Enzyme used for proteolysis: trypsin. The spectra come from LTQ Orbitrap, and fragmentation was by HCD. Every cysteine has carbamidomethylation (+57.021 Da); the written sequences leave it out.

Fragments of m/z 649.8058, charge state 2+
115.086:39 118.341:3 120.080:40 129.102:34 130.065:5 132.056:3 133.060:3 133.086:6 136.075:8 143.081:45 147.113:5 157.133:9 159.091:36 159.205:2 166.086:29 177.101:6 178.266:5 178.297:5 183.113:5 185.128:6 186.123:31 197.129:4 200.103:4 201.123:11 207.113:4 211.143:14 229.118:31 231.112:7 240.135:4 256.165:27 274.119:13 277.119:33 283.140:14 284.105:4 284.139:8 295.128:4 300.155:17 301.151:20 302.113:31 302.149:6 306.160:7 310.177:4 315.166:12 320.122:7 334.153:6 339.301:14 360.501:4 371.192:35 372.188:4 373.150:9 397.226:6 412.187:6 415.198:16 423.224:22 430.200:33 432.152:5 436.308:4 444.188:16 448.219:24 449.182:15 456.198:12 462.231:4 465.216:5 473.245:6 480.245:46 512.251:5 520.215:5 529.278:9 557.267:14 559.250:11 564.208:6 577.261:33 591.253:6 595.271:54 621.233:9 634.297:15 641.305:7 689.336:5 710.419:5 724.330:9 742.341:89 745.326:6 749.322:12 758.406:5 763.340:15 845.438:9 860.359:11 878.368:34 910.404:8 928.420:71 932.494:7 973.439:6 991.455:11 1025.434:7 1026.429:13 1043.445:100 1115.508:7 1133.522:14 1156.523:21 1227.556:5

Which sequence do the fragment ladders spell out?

Precursor (2+) at m/z 649.8058: neutral mass 1297.597 Da.

y ladder (C-terminus first), start = water + proton (19.018):
y1 166.086: +147.068 = F
y2 295.128: +129.042 = E
y3 423.224: +128.096 = K
y4 480.245: +57.021 = G
y5 595.271: +115.026 = D
y6 742.341: +147.070 = F
y7 928.420: +186.079 = W
y8 1043.445: +115.025 = D
y9 1156.523: +113.078 = L/I
y10 1227.556: +71.033 = A
Gap between the last y ion and the whole peptide (MH+): 71.05 = A

Start at 1.007 (a proton) and follow the b series from the N-terminus:
b2 143.081: +142.074 = possibly A + A
b3 256.165: +113.084 = L/I
b4 371.192: +115.027 = D
b5 557.267: +186.075 = W
b(n) 1133.522: +576.255 = an unassigned stretch
From the end of the b ladder to the whole peptide (MH+, less water): 147.07 = F

The matched peptide is AAIDWFDGKEF, calculated mass 1297.598 Da. Note that the steps do not separate L from I.

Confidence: 99%
Interpreted peaks: a2 115.086, imm. F 120.080, b2 143.081, internal AI-CO 157.133, imm. W 159.091, y1 166.086, internal AI 185.128, internal GK 186.123, internal ID-CO 201.123, internal ID 229.118, b3 256.165, internal DW-CO 274.119, y2-H2O 277.119, y2 295.128, internal AID 300.155, internal DGK 301.151, internal DW 302.113, internal WF-CO 306.160, internal GKE 315.166, internal FDG 320.122, internal WF 334.153, b4 371.192, internal IDW 415.198, y3 423.224, internal FDGK 448.219, internal DWF 449.182, y7-NH3^2 456.198, y4-H2O 462.231, y4 480.245, a5 529.278, b5 557.267, internal DWFD 564.208, y5-H2O 577.261, y5 595.271, y6-H2O 724.330, y6 742.341, y7-H2O 910.404, y7 928.420, y8-H2O 1025.434, y8-NH3 1026.429, y8 1043.445, b10-H2O 1115.508, b10 1133.522, y9 1156.523, y10 1227.556